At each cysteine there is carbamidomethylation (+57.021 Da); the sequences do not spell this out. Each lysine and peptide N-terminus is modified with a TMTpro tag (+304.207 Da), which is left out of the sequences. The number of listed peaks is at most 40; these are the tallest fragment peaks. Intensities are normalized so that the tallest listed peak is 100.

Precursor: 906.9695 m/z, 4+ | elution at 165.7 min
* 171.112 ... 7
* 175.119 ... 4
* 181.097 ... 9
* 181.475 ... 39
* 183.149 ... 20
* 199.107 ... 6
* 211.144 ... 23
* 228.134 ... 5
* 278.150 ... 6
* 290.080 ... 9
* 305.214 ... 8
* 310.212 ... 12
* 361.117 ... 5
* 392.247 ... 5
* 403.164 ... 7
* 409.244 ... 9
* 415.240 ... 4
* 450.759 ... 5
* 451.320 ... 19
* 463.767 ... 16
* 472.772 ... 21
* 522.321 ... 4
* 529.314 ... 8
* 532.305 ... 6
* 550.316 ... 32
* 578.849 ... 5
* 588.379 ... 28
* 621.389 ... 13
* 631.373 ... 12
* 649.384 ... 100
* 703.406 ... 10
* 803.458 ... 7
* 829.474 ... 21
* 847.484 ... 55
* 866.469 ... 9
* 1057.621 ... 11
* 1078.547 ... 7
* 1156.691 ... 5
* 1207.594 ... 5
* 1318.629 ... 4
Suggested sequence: SGTVPTPLVVGLGAACELAQQEM(+15.99)EYDHK, probability 90%
Monoisotopic mass: 3623.8461 Da; Error: +0.8 ppm; Bonds covered: 10 of 27; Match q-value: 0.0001; Protein: Cysteine desulfurase (Nfs1, Q9Z1J3); Order not fixed by the main ion series: G2-T3, P5-T6, P7-L8, V10-E24
Fragment matches:
171.112 internal GL
181.097 internal PT-H2O
183.149 internal PL-CO
199.107 internal PT
211.144 internal PL
228.134 internal GLG
290.080 internal CE
305.214 intact tag
310.212 internal PLV
361.117 internal ACE
392.247 b1
403.164 internal CEL
409.244 internal PTPL
451.320 y1
522.321 a3
532.305 b3-H2O
550.316 b3
588.379 y2
621.389 a4
631.373 b4-H2O
649.384 b4
703.406 y3
829.474 b6-H2O
847.484 b6
866.469 y4
1057.621 b8
1078.547 y27³⁺
1156.691 b9
1207.594 y7-CH4SO

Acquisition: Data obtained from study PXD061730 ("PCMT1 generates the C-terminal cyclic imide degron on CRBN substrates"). The study's record names Homo sapiens and Mus musculus. Experimental condition: run type: fraction series; material: hippocampus; tmt channels: wild type and Crbn knockout mice (4 each); fraction: 14. The digesting enzyme was trypsin. Setup: Orbitrap Eclipse, HCD.